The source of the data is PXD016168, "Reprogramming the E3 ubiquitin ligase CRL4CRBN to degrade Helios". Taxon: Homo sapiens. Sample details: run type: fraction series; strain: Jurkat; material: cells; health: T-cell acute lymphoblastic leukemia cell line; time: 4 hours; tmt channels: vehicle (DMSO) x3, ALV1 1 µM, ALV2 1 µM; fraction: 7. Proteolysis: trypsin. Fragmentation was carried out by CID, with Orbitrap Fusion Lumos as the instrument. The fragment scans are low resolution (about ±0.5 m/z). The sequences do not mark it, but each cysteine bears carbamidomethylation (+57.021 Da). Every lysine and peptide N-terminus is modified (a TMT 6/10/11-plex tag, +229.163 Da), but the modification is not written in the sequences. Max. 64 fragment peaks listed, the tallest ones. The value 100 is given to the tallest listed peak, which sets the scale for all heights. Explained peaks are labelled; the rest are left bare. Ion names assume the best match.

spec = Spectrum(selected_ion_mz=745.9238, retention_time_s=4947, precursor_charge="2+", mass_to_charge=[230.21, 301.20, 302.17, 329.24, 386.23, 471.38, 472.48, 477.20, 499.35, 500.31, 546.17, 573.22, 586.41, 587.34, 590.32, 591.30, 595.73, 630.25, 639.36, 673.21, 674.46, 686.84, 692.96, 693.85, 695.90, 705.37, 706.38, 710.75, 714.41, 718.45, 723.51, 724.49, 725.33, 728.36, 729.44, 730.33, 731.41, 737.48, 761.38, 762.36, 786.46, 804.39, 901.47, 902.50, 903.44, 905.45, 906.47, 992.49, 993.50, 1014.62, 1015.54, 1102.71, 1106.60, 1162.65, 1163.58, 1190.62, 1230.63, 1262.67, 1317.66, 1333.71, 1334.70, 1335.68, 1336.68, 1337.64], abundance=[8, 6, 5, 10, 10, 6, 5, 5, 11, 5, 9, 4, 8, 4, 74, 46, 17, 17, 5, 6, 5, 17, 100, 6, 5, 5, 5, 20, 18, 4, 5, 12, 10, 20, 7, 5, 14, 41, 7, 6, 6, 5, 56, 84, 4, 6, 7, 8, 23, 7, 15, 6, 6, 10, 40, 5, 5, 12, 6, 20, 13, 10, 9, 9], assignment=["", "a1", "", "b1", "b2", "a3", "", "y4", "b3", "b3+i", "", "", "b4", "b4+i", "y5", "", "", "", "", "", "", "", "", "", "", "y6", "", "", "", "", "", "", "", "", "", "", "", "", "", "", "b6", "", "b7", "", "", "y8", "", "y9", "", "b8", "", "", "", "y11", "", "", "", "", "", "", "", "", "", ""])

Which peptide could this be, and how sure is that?
VGISSIDISQSR - 0.99

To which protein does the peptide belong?
Proline-rich protein 11 (PRR11, Q96HE9), residues 44 to 55.